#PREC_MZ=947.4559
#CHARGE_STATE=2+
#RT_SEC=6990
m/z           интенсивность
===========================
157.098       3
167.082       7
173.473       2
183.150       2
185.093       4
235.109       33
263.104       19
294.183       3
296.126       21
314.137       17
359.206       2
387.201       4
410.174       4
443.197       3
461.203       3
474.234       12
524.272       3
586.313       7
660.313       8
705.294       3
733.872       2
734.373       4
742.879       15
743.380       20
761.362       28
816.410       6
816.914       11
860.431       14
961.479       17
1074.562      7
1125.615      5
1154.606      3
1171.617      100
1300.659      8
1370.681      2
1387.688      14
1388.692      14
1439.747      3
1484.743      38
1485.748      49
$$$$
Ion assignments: 1171.62 y10; 1485.75 y13 isotope; 1484.74 y13; 235.11 a2; 761.36 y6; 296.13 internal PSE-H2O; 743.38 y13(2+) isotope; 263.10 b2; 314.14 internal PSE; 961.48 y8; 742.88 y13(2+); 1388.69 y12 isotope; 860.43 y7; 1387.69 y12; 474.23 y4; 816.91 y14(2+) isotope; 1300.66 y11; 660.31 y5; 1074.56 y9; 586.31 y10(2+); 167.08 internal PS-H2O; 816.41 y14(2+); 185.09 internal PS; 410.17 b3; 734.37 y13-H2O(2+) isotope; 387.20 internal VTW; 157.10 internal PS-CO; 524.27 internal PSEPL; 705.29 b6-H2O; 461.20 internal FPSE; 733.87 y13-H2O(2+); 359.21 y3
Hits:
1) DFFPSEPLTVTWS[+27.9949]PSR (uncertain)
2) DFFPSEPLTVTWSPS[+27.9949]R (uncertain)
These differ only in where the modification sits.

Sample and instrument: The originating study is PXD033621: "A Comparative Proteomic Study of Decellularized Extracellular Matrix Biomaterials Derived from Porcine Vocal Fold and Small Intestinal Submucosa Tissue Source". Species sampled: Sus scrofa. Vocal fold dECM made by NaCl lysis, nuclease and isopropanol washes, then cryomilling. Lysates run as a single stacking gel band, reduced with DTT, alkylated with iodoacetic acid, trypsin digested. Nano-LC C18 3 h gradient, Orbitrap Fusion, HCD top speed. Digested with trypsin. The spectra were recorded on Orbitrap Fusion.